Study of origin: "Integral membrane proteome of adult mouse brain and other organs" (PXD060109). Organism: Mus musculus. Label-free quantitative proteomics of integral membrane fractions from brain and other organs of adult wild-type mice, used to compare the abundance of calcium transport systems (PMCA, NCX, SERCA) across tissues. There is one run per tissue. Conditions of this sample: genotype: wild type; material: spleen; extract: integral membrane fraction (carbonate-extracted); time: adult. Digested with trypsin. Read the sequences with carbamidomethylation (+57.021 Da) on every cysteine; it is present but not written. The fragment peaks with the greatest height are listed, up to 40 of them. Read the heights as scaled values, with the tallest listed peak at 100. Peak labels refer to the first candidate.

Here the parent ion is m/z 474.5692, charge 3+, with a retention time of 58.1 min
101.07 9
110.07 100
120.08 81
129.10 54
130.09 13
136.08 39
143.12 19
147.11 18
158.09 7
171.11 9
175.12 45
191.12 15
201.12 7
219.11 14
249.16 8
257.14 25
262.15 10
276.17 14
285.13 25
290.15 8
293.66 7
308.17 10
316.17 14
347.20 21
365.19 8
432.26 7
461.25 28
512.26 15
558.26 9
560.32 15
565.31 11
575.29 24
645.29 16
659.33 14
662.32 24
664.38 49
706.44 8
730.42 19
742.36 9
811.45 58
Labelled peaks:
175.12 → y1 +R
276.17 → y2 +T
347.20 → y3 +A
461.25 → y4 +N
575.29 → y5 +N
662.32 → y6 +S
171.11 → b2 +AV
308.17 → b3 +H
365.19 → b4 +G
512.26 → b5 +F
659.33 → b6 +F
158.09 → y1-NH3
558.26 → y5-NH3
645.29 → y6-NH3
742.36 → b7-H2O
143.12 → a2
110.07 → Imm-H
120.08 → Imm-F
Possible peptides: {"AVHGFFTSNNATR": "99%"}
Share of listed intensity explained: 51%
Measured neutral mass: 1420.686 Da